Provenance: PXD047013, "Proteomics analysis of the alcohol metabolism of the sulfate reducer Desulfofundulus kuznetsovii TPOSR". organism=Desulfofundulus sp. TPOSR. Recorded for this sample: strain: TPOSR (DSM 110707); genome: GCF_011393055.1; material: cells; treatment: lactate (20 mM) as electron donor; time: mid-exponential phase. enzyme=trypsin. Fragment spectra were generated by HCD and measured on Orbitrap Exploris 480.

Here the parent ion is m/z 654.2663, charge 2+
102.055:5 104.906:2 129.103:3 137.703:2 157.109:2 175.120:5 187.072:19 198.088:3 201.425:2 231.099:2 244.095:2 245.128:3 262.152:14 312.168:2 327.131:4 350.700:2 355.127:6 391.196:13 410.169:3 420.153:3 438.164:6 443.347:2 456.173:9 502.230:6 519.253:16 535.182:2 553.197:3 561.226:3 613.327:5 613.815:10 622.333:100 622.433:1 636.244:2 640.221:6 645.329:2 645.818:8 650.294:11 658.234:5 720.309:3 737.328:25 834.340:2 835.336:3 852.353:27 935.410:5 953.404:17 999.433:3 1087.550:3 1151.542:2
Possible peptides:
- (pyro)-QGGETDSMQESR: 0.99
Modifications: cyclisation to pyroglutamate on the N-terminus
Formula: C49H78N16O24S
Precursor error: +6.5 ppm
Backbone bonds with an ion: 8 of 11
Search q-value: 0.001
From protein: ATP-dependent protease ATPase subunit HslU (hslU, A0A1M6EY39)
Neutral mass: 1306.518 Da
Peak assignments:
102.06,immonium E
157.11,y1-H2O
175.12,y1
187.07,internal GE
198.09,a3
231.10,internal ET
244.10,internal GGE
245.13,y2-NH3
262.15,y2
327.13,a4
355.13,b4
391.20,y3
438.16,b5-H2O
456.17,b5
502.23,y4-NH3
519.25,y4
553.20,b6-H2O
640.22,b7-H2O
650.29,y5
658.23,b7
720.31,y6-NH3
737.33,y6
834.34,y7-H2O
835.34,y7-NH3
852.35,y7
953.40,y8